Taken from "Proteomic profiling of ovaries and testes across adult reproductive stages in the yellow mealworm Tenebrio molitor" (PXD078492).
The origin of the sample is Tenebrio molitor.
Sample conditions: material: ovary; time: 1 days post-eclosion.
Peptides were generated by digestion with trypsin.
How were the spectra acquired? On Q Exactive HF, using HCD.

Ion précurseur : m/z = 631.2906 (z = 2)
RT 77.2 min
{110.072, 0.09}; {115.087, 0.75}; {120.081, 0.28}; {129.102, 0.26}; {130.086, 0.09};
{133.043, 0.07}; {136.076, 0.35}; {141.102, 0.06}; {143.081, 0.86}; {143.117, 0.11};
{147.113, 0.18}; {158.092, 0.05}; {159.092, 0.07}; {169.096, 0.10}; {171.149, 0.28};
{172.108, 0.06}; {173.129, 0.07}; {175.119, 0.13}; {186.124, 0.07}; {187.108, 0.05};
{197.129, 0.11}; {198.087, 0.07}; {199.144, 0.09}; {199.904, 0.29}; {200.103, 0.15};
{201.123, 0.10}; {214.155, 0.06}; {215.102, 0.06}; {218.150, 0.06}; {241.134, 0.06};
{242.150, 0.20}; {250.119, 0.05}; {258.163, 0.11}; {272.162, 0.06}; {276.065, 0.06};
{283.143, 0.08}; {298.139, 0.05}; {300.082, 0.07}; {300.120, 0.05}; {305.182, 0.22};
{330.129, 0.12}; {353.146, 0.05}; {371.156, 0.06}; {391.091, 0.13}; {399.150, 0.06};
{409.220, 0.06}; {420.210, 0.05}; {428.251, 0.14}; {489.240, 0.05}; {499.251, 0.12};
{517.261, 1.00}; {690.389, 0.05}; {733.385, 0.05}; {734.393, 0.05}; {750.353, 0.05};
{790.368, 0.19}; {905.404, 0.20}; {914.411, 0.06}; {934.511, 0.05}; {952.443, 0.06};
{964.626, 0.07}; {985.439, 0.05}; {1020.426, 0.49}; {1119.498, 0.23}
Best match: [+43.0058]-VVDDC[+57.0215]LPDSAK, 80%
Neutral mass: 1260.567 Da
Ion assignments:
517.261 → y5+
143.081 → b1+
115.087 → a1+
1020.426 → y9+
129.102 → y1-H2O+
1119.498 → y10+
305.182 → y3+
242.150 → b2+
905.404 → y8+
790.368 → y7+
147.113 → y1+
391.091 → int DDC[+57.0215]
499.251 → y5-H2O+
330.129 → int VDD
201.123 → y2-NH3+
130.086 → y1-NH3+
133.043 → immonium C(cam)
371.156 → int PDSA
215.102 → int VD
218.150 → y2+
276.065 → int DC[+57.0215]
214.155 → a2+
300.120 → int PDS
420.210 → y4+
187.108 → int VD-CO